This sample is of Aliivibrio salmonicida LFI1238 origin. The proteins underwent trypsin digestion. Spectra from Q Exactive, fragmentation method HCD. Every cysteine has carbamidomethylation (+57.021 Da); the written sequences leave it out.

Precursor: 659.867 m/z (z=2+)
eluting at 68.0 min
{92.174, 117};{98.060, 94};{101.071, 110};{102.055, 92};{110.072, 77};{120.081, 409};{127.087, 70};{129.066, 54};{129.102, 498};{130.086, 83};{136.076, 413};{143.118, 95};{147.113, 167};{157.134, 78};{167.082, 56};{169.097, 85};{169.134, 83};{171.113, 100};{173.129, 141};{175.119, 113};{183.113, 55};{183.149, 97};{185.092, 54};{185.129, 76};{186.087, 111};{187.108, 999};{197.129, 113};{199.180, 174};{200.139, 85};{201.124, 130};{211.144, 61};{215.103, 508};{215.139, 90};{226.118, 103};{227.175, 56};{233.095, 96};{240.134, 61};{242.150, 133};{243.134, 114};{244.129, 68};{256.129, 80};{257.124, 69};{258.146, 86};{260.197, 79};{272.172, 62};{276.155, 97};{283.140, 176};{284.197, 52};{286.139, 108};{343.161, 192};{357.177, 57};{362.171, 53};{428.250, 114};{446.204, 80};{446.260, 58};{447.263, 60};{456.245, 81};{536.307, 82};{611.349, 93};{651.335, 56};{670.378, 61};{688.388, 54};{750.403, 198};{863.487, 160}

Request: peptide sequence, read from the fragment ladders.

The uncharged mass of the precursor at m/z 659.867 (2+) is 1317.719 Da.

Here is the y series, read from the C-terminus and starting from water plus a proton (19.018):
y1 147.113: +128.095 = K
y2 276.155: +129.042 = E
y4 536.307: +260.152 = a gap consistent with F + L/I
y5 651.335: +115.028 = D
y6 750.403: +99.068 = V
y7 863.487: +113.084 = L/I
Remaining mass between the last y ion and MH+: 455.24 = residues not identified by this step

From the N-terminus, the b series, with one proton (1.007) as its origin:
b2 215.103: +214.096 = a gap consistent with D + V
b3 286.139: +71.036 = A
b4 343.161: +57.022 = G
b5 456.245: +113.084 = L/I

These singly charged ions give only part of the sequence: (214.096 Da)AGLLVD(260.152 Da)EK. Each L may be isoleucine.

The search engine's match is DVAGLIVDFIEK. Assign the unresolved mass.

214.096 = DV (calculated 214.095)
260.152 = FI (calculated 260.152)
The whole peptide comes to 1317.718 Da, against 1317.719 measured.

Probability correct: 99%
Matched peaks:
102.06 imm. E
120.08 imm. F
129.10 y1-H2O
130.09 y1-NH3
147.11 y1
187.11 a2
215.10 b2
242.15 int. AGL
258.15 a3
276.16 y2
284.20 int. GLI
286.14 b3
343.16 b4
362.17 int. VDF
428.25 a5
456.25 b5
536.31 y4
651.34 y5
750.40 y6
863.49 y7